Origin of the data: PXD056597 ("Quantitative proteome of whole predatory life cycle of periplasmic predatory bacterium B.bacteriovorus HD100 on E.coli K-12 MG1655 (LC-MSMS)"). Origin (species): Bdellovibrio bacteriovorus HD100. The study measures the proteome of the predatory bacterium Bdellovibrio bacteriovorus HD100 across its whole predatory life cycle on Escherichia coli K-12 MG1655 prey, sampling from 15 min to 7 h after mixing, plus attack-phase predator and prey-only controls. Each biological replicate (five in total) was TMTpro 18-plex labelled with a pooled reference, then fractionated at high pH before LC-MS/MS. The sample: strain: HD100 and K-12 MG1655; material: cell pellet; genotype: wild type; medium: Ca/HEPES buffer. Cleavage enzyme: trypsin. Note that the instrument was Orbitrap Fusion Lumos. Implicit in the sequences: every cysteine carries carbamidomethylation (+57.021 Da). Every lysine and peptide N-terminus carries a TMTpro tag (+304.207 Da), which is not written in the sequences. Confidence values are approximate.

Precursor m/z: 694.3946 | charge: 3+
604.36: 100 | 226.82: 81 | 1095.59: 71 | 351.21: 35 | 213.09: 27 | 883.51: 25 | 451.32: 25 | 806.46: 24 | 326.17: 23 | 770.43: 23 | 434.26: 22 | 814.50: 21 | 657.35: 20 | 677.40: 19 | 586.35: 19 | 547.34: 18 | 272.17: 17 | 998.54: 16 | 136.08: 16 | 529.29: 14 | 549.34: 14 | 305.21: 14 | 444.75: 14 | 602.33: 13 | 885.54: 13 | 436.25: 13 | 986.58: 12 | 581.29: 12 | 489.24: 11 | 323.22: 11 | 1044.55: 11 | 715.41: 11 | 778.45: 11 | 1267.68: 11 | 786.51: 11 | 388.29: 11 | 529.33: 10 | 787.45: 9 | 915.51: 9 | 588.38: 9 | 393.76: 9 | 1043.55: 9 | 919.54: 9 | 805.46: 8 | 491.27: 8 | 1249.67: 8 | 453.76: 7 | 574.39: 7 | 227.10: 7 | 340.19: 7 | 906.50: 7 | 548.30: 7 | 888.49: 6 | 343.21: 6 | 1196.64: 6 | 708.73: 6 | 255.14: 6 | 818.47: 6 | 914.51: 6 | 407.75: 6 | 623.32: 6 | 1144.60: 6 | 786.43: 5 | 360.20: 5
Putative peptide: EIGPIATPDLIQWAPR
Confidence: very strong, 99%
Mods: only the fixed ones | Molecular formula: C90[13C]7H154N22[15N]2O26 | Monoisotopic mass: 2080.1642 Da | Error: -1.1 ppm | Share of listed intensity explained: 52% | Cleavages seen: 13 of 15 | Source protein: Acetyl-coenzyme A synthetase (acsA, Q6MNF1) | Position in protein: 583-598 | Organism: Bdellovibrio bacteriovorus | Neutral mass: 2080.162 Da
Peak assignments:
ion	m/z
int. PD	213.09
y2-NH3	255.14
y2	272.17
intact tag	305.21
int. PDL	326.17
y3	343.21
b1	434.26
y4	529.29
b2-H2O	529.33
b2	547.34
y9²⁺	548.30
b3-H2O	586.35
b3	604.36
y5	657.35
y6	770.43
a5	786.51
b5	814.50
y7	883.51
b6	885.54
b7	986.58
y8	998.54
y9	1095.59
y10	1196.64
y11-H2O	1249.67
y11	1267.68